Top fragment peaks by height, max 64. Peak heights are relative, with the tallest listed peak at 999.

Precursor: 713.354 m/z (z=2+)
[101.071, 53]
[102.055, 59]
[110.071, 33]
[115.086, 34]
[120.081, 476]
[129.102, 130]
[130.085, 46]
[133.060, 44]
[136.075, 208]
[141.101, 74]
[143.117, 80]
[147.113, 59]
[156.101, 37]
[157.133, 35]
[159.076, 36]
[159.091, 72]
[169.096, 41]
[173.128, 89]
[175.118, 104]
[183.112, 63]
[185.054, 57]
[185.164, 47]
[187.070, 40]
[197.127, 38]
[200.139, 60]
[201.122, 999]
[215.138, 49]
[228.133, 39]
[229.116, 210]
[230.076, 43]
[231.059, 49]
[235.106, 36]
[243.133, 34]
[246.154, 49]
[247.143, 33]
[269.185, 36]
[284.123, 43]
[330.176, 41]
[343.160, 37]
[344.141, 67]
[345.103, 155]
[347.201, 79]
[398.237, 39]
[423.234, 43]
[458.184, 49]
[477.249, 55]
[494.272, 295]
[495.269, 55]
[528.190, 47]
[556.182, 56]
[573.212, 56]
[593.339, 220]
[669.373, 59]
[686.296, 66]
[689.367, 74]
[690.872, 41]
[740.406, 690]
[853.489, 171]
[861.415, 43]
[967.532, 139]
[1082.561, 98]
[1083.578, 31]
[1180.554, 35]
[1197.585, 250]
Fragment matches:
mz,ion
120.081,F immonium
200.139,int. NI-CO
201.122,a2
228.133,int. NI
229.116,b2
230.076,int. DN
231.059,int. DD
246.154,y2
247.143,int. FV
330.176,y3-NH3
343.160,int. DNI
344.141,b3
345.103,int. DDN
347.201,y3
458.184,int. IDDN
477.249,y4-NH3
494.272,y4
556.182,b5-NH3
573.212,b5
593.339,y5
686.296,b6
740.406,y6
853.489,y7
967.532,y8
1082.561,y9
1180.554,b10
1197.585,y10
Match: DIDDNIFVFTRA, near certain
Modifications: none | Calculated mass: 1424.6936 Da | Backbone bonds with an ion: 9 of 11 | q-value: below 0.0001 | From protein: Plastid lipid-associated protein/fibrillin conserved domain-containing protein (PTTT1_LOCUS4788, A0A8J9RZ18) | Protein positions: 287-298 | Precursor neutral mass: 1424.693 Da

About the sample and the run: The sample derives from Phaeodactylum tricornutum. Conditions of this sample: material: cells. The digesting enzyme was trypsin. Data were collected on Q Exactive Plus.